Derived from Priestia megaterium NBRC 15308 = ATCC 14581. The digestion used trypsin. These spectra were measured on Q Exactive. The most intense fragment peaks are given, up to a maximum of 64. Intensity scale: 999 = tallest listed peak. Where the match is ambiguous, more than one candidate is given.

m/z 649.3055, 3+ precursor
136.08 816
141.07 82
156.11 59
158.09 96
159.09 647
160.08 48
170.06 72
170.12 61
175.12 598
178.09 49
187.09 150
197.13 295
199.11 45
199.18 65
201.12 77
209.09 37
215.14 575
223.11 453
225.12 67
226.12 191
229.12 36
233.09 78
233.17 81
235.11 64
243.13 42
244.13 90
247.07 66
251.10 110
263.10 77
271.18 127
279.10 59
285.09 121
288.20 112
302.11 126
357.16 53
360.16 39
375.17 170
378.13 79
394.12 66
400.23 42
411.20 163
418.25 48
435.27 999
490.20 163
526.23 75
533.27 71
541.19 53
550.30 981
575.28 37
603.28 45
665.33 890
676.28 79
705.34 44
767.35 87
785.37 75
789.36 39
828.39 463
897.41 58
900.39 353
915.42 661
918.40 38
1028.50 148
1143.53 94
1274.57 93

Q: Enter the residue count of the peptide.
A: The peptide is 15 residues long.

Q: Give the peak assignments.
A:
- Y immonium, 136.08
- y1-NH3+, 158.09
- W immonium, 159.09
- y1+, 175.12
- int. IS, 201.12
- a2+, 215.14
- int. SY-CO, 223.11
- b2-H2O+, 225.12
- int. DI, 229.12
- int. SY-H2O, 233.09
- int. DF-CO, 235.11
- b2+, 243.13
- int. DK, 244.13
- int. MD, 247.07
- int. SY, 251.10
- int. DF, 263.10
- y2-NH3+, 271.18
- int. YD, 279.10
- y2+, 288.20
- int. WD, 302.11
- int. MDI, 360.16
- int. DKM, 375.17
- int. DDF, 378.13
- int. YDD, 394.12
- b3-H2O+, 411.20
- y3-NH3+, 418.25
- y3+, 435.27
- int. DKMD, 490.20
- b4-H2O+, 526.23
- y4-NH3+, 533.27
- int. YDDF, 541.19
- y4+, 550.30
- y5+, 665.33
- b6-H2O+, 785.37
- y6+, 828.39
- y7-H2O+, 897.41
- b7-H2O+, 900.39
- y7+, 915.42
- b7+, 918.40
- y8+, 1028.50
- y9+, 1143.53
- y10+, 1274.57

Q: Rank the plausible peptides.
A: ELWDKMDISYDDFIR (confidence 99%)

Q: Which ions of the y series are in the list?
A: y1, y2, y3, y4, y5, y6, y7, y8, y9 and y10.

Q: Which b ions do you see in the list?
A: b2 and b7.